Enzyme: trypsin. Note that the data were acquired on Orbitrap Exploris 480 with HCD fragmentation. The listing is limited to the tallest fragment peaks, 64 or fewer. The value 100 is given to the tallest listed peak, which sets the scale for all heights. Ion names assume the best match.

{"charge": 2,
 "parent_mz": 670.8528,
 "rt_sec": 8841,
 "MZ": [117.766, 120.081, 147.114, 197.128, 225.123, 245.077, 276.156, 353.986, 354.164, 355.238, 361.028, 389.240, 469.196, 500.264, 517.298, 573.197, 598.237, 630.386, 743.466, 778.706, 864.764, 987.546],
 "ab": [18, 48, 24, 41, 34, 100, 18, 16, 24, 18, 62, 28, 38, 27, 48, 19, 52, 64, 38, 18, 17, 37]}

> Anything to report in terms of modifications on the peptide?
Yes, the peptide carries cyclisation to pyroglutamate on the N-terminus.

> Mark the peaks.
y1+ (147.11), a2+ (197.13), b2+ (225.12), internal ED (245.08), y2+ (276.16), b3+ (354.16), internal LIQ (355.24), y3+ (389.24), b4+ (469.20), y4-NH3+ (500.26), y4+ (517.30), b5+ (598.24), y5+ (630.39), y6+ (743.47), y8+ (987.55)

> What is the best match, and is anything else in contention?
(pyro)-QLEDELIQLEK, 99%